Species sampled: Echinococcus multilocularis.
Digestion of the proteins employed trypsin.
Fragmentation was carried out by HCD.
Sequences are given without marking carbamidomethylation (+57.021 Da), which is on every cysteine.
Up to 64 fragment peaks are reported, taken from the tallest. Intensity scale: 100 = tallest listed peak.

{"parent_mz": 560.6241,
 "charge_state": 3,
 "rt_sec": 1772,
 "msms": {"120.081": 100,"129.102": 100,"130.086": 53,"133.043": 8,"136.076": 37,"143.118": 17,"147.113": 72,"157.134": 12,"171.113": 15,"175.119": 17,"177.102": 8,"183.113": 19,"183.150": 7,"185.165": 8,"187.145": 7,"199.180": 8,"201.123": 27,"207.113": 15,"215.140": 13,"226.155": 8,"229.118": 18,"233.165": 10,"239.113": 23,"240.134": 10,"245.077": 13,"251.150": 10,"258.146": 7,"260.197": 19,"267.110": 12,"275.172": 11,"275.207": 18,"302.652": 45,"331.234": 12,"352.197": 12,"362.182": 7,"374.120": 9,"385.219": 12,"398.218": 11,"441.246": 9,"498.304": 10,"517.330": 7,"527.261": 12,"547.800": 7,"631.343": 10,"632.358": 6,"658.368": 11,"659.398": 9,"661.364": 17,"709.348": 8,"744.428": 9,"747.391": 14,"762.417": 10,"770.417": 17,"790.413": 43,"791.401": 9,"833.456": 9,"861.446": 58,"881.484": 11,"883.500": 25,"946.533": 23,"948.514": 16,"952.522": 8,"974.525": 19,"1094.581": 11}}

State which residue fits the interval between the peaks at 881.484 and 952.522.
Gap 71.038: alanine (A), residue mass 71.037.

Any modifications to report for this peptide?
No, nothing to report.

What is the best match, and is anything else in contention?
LDEEVAAAHLDQLGAK
Conf.: almost certain, 99%
Close rivals: nothing close

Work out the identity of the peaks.
y1+	147.11
y3+	275.17
y6+	631.34
y7+	744.43
y8+	881.48
y8++	441.25
y9+	952.52
y11++	547.80
b2+	229.12
y1-H2O+	129.10
y1-NH3+	130.09
y3-NH3+	258.15
a2+	201.12
int DEE	374.12